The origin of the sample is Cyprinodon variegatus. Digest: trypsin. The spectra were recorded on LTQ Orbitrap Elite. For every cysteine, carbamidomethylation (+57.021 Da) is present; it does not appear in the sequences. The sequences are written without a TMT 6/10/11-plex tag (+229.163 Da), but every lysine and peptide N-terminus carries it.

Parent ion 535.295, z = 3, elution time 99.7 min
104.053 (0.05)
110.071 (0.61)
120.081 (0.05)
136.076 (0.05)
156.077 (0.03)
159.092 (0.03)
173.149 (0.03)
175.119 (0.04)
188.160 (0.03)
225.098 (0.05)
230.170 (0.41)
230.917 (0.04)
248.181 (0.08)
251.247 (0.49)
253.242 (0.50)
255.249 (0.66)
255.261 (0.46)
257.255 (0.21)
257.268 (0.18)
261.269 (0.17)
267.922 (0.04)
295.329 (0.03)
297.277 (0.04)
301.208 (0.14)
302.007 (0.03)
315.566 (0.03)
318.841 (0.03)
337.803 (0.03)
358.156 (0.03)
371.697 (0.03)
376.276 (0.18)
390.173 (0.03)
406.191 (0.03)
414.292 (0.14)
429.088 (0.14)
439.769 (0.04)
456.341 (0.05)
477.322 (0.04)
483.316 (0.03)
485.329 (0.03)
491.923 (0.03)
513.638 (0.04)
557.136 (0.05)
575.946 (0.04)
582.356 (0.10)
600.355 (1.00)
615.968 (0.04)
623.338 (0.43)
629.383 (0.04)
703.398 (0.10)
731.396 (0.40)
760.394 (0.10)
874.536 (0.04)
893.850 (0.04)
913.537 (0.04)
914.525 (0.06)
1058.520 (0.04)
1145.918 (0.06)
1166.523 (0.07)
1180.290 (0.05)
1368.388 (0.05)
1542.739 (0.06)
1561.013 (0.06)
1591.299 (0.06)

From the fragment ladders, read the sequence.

Neutral mass 1602.863 Da (precursor m/z 535.295, 3+).

y ladder from the C-terminus, baseline water + proton = 19.018:
y1 376.276: +357.258 = K(+229.16)
y3 623.338: +247.062 = a gap (could be C(+57.02) + S, in either order)
y4 760.394: +137.056 = H
Whole peptide (MH+) minus the last y ion: 843.48 = residues not identified by this step

The b series goes from the N-terminus, and its starting value is a proton (1.007):
b1 301.208: +300.201 = A with the terminal +229.16
b2 414.292: +113.084 = L/I
b3 485.329: +71.037 = A
b4 600.355: +115.026 = D
b5 731.396: +131.041 = M

Between the cleavages of b 731.396 and y 760.394, by the precursor mass: 113.09 = L/I

Result: ALADMLH<247.062>K, incomplete where a mass is shown. I and L are not distinguished.

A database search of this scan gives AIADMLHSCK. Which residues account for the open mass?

The gap of 247.062 is SC[Carbamidomethyl], calculated 247.063.
Total: 1602.863 Da calculated, 1602.863 Da from the precursor.

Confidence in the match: firm, 99%
Annotation:
| m/z | ion |
|---|---|
| 376.276 | y1 |
| 623.338 | y3 |
| 760.394 | y4 |
| 301.208 | b1 |
| 414.292 | b2 |
| 485.329 | b3 |
| 600.355 | b4 |
| 731.396 | b5 |
| 371.697 | y4-H2O²⁺ |
| 703.398 | a5 |
| 104.053 | Imm-M |
| 110.071 | Imm-H |
| 230.170 | tag ion |